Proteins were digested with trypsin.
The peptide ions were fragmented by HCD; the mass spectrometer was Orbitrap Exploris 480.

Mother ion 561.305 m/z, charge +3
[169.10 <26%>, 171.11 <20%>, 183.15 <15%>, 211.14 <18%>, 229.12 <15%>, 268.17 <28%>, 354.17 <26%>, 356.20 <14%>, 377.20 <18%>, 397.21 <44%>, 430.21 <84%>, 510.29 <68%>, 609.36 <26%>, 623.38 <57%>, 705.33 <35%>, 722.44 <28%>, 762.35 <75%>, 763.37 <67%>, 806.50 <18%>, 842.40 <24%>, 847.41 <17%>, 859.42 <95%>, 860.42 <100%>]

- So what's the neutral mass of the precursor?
  Take the m/z, subtract 1.00728, multiply what remains by 3, and you get 1680.893 Da.

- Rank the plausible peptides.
  1. IPAVELVTPGAQETEK: 99%

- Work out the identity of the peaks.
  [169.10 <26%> [int. PA], 171.11 <20%> [int. AV], 183.15 <15%> [a2], 211.14 <18%> [b2], 229.12 <15%> [int. VE], 268.17 <28%> [int. PAV], 354.17 <26%> [int. PGAQ], 356.20 <14%> [?], 377.20 <18%> [y3], 397.21 <44%> [int. PAVE], 430.21 <84%> [y8(2+)], 510.29 <68%> [b5], 609.36 <26%> [int. PAVELV], 623.38 <57%> [b6], 705.33 <35%> [y6], 722.44 <28%> [b7], 762.35 <75%> [y7], 763.37 <67%> [?], 806.50 <18%> [?], 842.40 <24%> [y8-NH3], 847.41 <17%> [?], 859.42 <95%> [y8], 860.42 <100%> [y8+i]]

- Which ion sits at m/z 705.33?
  m/z 705.33 is due to y6, that is, the last 6 residues (AQETEK), charge 1+.